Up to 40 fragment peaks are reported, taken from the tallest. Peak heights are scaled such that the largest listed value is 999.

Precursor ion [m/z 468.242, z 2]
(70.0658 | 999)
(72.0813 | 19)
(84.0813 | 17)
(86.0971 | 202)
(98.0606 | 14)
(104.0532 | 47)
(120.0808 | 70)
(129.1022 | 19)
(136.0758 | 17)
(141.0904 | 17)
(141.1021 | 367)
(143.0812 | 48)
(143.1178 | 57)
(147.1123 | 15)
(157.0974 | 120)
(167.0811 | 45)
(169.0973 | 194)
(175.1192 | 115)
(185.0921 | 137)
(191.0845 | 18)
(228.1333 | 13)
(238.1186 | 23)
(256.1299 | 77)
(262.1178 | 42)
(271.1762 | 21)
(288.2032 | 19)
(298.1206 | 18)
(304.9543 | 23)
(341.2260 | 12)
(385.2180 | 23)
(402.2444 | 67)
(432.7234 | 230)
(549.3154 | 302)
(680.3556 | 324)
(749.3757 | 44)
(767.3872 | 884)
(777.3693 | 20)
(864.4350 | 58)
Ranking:
1) APSMFNIR	99%
PTMs: none
Backbone bonds with an ion: 7 of 7
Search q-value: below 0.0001
Order not fixed by the main ion series: none
Ions assigned: 175.1192 [y1] | 288.2032 [y2] | 402.2444 [y3] | 549.3154 [y4] | 680.3556 [y5] | 767.3872 [y6] | 864.4350 [y7] | 432.7234 [y7++] | 169.0973 [b2] | 256.1299 [b3] | 271.1762 [y2-NH3] | 385.2180 [y3-NH3] | 749.3757 [y6-H2O] | 238.1186 [b3-H2O] | 141.1021 [a2] | 228.1333 [a3] | 157.0974 [internal-PS-CO] | 167.0811 [internal-PS-H2O] | 185.0921 [internal-PS] | 262.1178 [internal-FN] | 70.0658 [immonium P] | 86.0971 [immonium L/I] | 104.0532 [immonium M] | 120.0808 [immonium F]

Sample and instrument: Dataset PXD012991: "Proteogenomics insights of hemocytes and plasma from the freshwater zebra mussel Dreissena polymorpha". Source species: Dreissena polymorpha. Proteins were digested with trypsin. MS used: Q Exactive.